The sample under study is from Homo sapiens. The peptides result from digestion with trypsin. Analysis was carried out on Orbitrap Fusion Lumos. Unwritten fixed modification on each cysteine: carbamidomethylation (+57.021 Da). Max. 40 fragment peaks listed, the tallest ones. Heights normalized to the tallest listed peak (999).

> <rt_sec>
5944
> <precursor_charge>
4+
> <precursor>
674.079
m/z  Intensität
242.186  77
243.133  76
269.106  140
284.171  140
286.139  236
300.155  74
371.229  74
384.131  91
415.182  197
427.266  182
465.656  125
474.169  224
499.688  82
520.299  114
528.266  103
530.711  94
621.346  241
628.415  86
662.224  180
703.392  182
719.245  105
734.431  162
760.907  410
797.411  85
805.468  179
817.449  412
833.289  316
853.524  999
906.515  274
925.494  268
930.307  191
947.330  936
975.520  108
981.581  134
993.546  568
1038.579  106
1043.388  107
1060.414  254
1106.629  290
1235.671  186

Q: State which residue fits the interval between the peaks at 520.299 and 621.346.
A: A difference of 101.047 is observed; it matches threonine (T), residue mass 101.048.

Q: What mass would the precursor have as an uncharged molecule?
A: 2692.287 Da, where the mass equals 4 times (m/z − 1.00728).

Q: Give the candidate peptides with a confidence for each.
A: MHDYDGNNLLDGLELSTAITHVHK (99%)

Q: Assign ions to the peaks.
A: 243.13 = int. LE, 269.11 = b2, 284.17 = y2, 286.14 = int. LDG, 300.16 = int. GLE, 384.13 = b3, 415.18 = int. DGLE, 465.66 = b8-NH3++, 474.17 = b8++, 520.30 = y4, 530.71 = b9++, 621.35 = y5, 662.22 = b5, 703.39 = y13++, 719.25 = b6, 734.43 = y6, 760.91 = y14++, 805.47 = y7, 817.45 = y15++, 833.29 = b7, 906.52 = y8, 930.31 = b8-NH3, 947.33 = b8, 993.55 = y9, 1043.39 = b9-NH3, 1060.41 = b9, 1106.63 = y10, 1235.67 = y11
Looks chimeric with: LKPEDITQIQPQQLVLR [z=3] - 242.19 = b2, 628.42 = y5, 853.52 = y7, 925.49 = b8, 981.58 = y8, 1038.58 = b9